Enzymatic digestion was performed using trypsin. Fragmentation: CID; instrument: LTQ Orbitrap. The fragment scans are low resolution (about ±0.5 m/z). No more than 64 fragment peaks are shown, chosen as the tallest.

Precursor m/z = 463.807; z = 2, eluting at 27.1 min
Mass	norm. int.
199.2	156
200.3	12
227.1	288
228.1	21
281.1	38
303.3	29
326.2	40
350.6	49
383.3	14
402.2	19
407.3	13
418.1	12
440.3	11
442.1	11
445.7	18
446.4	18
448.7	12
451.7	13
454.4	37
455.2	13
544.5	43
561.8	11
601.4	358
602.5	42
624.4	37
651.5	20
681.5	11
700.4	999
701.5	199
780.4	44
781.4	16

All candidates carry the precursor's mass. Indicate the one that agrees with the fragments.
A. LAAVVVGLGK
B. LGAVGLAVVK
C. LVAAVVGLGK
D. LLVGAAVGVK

Final answer: D, LLVGAAVGVK.

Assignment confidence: 0.99
Ions assigned:
- y3, 303.3
- y6, 544.5
- y7, 601.4
- y8, 700.4
- y8++, 350.6
- b2, 227.1
- b3, 326.2
- b5, 454.4
- b7, 624.4
- b9, 780.4
- a2, 199.2
- b5 M+1, 455.2
- y7 M+1, 602.5
- y8 M+1, 701.5
- b9 M+1, 781.4